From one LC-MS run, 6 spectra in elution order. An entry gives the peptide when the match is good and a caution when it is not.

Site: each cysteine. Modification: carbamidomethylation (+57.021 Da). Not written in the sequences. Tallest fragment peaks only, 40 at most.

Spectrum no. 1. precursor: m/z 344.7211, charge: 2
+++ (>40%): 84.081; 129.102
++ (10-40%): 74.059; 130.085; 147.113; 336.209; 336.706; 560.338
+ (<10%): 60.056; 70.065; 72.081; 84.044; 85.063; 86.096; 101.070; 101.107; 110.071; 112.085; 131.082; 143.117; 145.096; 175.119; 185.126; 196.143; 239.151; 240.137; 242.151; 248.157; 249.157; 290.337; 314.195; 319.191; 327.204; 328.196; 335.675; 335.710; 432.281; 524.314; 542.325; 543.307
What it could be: no reliable match
Observed mass: 687.428 Da

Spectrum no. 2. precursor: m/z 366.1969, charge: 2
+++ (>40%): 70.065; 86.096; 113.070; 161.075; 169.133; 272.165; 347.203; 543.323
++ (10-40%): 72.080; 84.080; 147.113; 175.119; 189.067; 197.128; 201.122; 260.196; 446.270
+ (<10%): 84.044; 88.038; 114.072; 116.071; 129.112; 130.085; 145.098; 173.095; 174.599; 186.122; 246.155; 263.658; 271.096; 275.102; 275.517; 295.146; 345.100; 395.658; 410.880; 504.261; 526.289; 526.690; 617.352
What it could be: {"GMPVTAR": "fair"}
Observed mass: 730.379 Da
Fragment assignments:
- imm P, 70.065
- imm V, 72.080
- imm R, 129.112
- a2, 161.075
- int PV-28, 169.133
- y1, 175.119
- b2, 189.067
- int PV, 197.128
- int VT, 201.122
- y2, 246.155
- y5^2+, 272.165
- y3, 347.203
- y4, 446.270
- y5, 543.323

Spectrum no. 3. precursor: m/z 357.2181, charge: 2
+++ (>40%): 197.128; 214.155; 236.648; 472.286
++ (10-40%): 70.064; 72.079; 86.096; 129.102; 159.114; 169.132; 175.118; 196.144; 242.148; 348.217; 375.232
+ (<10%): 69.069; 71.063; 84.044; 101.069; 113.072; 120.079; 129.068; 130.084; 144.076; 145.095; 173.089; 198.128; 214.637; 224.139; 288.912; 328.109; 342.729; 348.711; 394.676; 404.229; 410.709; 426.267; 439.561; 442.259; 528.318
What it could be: unidentified
Observed mass: 712.422 Da

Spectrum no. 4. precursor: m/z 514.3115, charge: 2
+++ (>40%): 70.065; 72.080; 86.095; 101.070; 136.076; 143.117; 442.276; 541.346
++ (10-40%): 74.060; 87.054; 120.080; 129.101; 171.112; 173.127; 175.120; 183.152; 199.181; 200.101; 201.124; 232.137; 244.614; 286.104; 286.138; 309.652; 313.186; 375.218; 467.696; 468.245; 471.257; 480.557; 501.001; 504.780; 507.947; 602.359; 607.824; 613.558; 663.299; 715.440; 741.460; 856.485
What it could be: {"GAALITAVGVR": "speculative"}
Observed mass: 1026.608 Da
Fragment assignments:
- imm V, 72.080
- imm T, 74.060
- imm L/I, 86.095
- a2, 101.070
- y1, 175.120
- b3, 200.101
- b4, 313.186
- y6, 602.359
- y7, 715.440
Apparently also in the isolation window: AVDSLVPIGR (2+, m/z 513.80): b2 171.112, y2 232.137, b3 286.138, y4 442.276, y5 541.346, y7 741.460, y8 856.485

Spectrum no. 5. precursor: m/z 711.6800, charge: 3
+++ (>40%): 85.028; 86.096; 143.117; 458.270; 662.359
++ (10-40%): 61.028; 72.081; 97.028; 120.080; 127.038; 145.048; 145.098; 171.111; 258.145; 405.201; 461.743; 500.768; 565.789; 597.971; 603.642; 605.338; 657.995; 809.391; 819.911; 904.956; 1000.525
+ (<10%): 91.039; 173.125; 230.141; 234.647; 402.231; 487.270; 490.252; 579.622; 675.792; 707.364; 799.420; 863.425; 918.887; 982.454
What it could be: no reliable match
Observed mass: 2132.018 Da

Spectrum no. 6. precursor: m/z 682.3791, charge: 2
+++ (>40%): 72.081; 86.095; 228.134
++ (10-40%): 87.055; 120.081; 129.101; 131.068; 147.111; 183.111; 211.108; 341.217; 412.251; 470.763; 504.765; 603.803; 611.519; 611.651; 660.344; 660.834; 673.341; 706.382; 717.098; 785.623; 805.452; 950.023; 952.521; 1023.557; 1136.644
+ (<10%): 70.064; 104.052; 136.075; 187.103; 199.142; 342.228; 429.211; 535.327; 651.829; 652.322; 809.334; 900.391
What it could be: none found
Observed mass: 1362.744 Da

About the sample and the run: Source species: Homo sapiens. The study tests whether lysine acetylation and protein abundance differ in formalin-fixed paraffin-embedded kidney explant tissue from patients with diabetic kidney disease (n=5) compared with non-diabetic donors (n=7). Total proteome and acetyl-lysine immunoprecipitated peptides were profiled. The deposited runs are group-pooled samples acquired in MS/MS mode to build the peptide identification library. Experimental condition: material: kidney explant tissue (formalin-fixed paraffin-embedded); clinical group: diabetic kidney disease. For digestion, trypsin was used. Which instrument and fragmentation? 6550 iFunnel Q-TOF LC/MS and CID.